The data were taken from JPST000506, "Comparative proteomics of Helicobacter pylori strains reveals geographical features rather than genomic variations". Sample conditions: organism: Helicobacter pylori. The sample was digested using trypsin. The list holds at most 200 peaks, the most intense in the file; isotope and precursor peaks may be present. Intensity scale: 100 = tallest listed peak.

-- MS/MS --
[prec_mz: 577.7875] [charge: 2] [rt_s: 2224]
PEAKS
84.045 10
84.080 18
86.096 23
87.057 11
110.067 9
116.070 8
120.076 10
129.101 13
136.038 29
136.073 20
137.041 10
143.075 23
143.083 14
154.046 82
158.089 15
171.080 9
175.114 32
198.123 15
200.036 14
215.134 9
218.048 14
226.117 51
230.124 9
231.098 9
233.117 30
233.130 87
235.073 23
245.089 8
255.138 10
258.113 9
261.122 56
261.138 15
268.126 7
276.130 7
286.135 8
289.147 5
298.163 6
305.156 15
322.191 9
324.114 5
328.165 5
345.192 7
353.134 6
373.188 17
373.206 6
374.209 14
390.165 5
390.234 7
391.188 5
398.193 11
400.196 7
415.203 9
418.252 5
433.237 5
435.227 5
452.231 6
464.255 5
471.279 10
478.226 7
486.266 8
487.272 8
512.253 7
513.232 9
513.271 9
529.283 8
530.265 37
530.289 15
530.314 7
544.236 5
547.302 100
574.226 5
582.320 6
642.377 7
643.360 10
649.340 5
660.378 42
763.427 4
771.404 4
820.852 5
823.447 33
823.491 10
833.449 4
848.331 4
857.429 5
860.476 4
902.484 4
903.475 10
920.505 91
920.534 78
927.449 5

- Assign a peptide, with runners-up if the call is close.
  SM[Oxidation]PYLPQFR
Est. probability: 99%

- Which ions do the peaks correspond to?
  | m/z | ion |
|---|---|
| 84.045 | imm(Q-NH3) |
| 86.096 | imm(L/I) |
| 136.073 | imm(Y) |
| 158.089 | y1-NH3 |
| 171.080 | b2-CH4SO |
| 175.114 | y1 |
| 235.073 | b2 |
| 268.126 | b3-CH4SO |
| 305.156 | y2-NH3 |
| 322.191 | y2 |
| 373.188 | int. PQF |
| 374.209 | int. PYL |
| 433.237 | y3-NH3 |
| 452.231 | y7-NH3^2+ |
| 486.266 | int. LPQF |
| 529.283 | y4-H2O |
| 530.265 | y4-NH3 |
| 547.302 | y4 |
| 643.360 | y5-NH3 |
| 660.378 | y5 |
| 823.447 | y6 |
| 903.475 | y7-NH3 |
| 920.505 | y7 |

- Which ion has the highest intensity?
  The identity of the m/z 547.302 peak is y4: the last 4 residues (PQFR), charge 1+.

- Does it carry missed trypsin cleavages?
  There are none.

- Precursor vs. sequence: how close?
  Theoretical m/z = 577.7868, thus error = +1.2 ppm.